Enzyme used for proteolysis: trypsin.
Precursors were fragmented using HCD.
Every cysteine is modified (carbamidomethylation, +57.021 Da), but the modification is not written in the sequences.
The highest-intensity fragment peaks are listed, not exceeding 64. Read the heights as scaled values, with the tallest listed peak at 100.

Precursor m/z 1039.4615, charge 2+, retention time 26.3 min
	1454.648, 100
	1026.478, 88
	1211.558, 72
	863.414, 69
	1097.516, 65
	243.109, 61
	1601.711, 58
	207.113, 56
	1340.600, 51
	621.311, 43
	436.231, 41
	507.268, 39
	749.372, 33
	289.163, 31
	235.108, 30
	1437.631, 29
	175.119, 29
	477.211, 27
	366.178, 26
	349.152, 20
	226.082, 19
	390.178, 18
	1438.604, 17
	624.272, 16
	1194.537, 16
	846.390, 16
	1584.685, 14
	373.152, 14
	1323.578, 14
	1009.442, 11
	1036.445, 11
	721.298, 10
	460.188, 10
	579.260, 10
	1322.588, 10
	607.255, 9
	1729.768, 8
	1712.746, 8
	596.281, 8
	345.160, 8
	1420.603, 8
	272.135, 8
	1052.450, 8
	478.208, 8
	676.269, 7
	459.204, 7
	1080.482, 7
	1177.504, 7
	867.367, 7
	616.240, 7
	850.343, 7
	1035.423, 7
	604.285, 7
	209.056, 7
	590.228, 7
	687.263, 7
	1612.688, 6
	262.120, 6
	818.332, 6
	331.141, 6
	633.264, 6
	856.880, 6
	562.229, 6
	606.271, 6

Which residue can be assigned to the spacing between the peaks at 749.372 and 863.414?
The spacing comes out at 114.042. That corresponds to asparagine (N), residue mass 114.043.

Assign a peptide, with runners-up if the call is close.
SFNQFNENAYNQNAFNR (high)

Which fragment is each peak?
y1 175.119; y2 289.163; y3 436.231; y4 507.268; y5 621.311; y6 749.372; y7 863.414; y8 1026.478; y9 1097.516; y10 1211.558; y11 1340.600; y12 1454.648; y13 1601.711; y14 1729.768; b2 235.108; b3 349.152; b4 477.211; b7 867.367; b9 1052.450; y2-NH3 272.135; y5-NH3 604.285; y7-NH3 846.390; y8-NH3 1009.442; y9-NH3 1080.482; y10-NH3 1194.537; y11-H2O 1322.588; y11-NH3 1323.578; y13-NH3 1584.685; y14-NH3 1712.746; y14-NH3 2+ 856.880; b3-H2O 331.141; b4-H2O 459.204; b4-NH3 460.188; b5-NH3 607.255; b6-NH3 721.298; b7-NH3 850.343; b9-NH3 1035.423; a2 207.113; internal-NQ 243.109; internal-FN 262.120; internal-FNQ 390.178

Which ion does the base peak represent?
That peak, m/z 1454.648, is y12: the last 12 residues (NENAYNQNAFNR), charge 1+.